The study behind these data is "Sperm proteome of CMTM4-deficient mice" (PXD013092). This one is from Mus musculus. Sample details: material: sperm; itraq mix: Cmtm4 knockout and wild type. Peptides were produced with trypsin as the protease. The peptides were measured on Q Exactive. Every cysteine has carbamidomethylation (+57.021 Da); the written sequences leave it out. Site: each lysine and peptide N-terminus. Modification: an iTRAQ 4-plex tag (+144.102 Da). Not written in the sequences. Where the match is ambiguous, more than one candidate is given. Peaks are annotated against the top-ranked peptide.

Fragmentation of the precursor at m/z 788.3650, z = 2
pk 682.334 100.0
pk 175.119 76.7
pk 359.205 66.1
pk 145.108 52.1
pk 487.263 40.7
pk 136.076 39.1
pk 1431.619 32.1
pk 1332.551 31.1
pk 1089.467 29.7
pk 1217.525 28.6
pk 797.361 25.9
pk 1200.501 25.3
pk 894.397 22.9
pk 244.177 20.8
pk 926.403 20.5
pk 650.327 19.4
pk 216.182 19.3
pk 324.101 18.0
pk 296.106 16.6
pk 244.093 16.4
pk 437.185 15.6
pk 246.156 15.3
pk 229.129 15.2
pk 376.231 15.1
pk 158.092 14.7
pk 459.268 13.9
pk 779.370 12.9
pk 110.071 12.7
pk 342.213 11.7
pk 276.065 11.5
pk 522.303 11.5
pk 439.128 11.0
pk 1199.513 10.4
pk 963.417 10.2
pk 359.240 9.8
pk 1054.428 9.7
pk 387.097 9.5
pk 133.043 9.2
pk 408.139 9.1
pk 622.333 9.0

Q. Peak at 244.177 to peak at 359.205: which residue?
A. A residue mass of 115.027, that of aspartate (D), matches the observed gap of 115.028.

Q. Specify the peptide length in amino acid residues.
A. It has 11 residues.

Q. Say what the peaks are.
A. [(133.043, "imm(C(cam))"), (136.076, "imm(Y)"), (145.108, "tag ion"), (158.092, "y1-NH3"), (175.119, "y1"), (216.182, "a1"), (229.129, "y2-NH3"), (244.093, "internal DQ"), (244.177, "b1"), (246.156, "y2"), (276.065, "internal DC"), (296.106, "internal CY-CO"), (324.101, "internal CY"), (342.213, "y3-NH3"), (359.205, "b2"), (359.240, "y3"), (408.139, "internal YED"), (437.185, "internal CYL"), (439.128, "internal DCY"), (459.268, "a3"), (487.263, "b3"), (522.303, "y4"), (622.333, "a4"), (650.327, "b4"), (682.334, "y5"), (779.370, "b5"), (797.361, "y6"), (894.397, "b6"), (926.403, "y7"), (1054.428, "b7"), (1089.467, "y8"), (1199.513, "y9-H2O"), (1200.501, "y9-NH3"), (1217.525, "y9"), (1332.551, "y10")]

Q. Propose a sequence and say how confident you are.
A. VDQYEDCYLAR - confident

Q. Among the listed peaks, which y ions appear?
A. y1, y2, y3, y4, y5, y6, y7, y8, y9 and y10.

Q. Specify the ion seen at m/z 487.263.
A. The peak at m/z 487.263 belongs to b3, i.e. the first 3 residues (VDQ), charge 1+.

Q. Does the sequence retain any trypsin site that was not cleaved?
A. There are none.